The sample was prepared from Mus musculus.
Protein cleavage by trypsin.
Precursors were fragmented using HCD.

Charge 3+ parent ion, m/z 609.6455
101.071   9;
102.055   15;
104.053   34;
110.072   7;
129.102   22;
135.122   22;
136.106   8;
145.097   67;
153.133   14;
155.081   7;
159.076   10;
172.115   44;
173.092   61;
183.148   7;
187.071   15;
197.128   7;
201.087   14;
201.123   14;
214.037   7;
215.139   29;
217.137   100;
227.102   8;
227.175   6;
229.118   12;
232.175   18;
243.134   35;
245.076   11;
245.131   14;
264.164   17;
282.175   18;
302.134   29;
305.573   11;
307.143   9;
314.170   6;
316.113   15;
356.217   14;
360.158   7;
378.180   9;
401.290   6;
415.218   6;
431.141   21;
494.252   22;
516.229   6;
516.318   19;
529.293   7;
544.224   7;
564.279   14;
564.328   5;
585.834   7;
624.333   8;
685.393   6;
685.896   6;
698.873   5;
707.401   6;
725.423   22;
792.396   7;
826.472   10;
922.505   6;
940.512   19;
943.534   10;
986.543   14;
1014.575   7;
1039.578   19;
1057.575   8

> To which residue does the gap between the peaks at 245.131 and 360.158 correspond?
The observed gap, 115.027, agrees with the residue mass of aspartate (D), 115.027.

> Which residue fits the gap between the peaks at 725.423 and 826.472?
The match is threonine (T): gap 101.049, residue mass 101.048.

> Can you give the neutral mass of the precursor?
Subtract 1.00728 from the m/z and multiply the result by 3: 1825.915 Da.

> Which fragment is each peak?
Imm-E at 102.055, Imm-M at 104.053, y1-H2O+ at 135.122, y1-NH3+ at 136.106, y1+ at 153.133, a2+ at 217.137, b2+ at 245.131, y2-H2O+ at 264.164, y2+ at 282.175, int DAE at 316.113, b3+ at 360.158, int DAED at 431.141, y4+ at 494.252, y12++ at 698.873, y6+ at 725.423, y7+ at 826.472, y8-H2O+ at 922.505, y8+ at 940.512, y9+ at 1039.578

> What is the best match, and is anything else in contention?
MLDAEDIVNTPK[+6.0201]PDEK[+6.0201]
Probability: 99%

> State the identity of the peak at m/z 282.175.
mz=282.175; ion=y2+; description=the last 2 residues (EK), charge 1+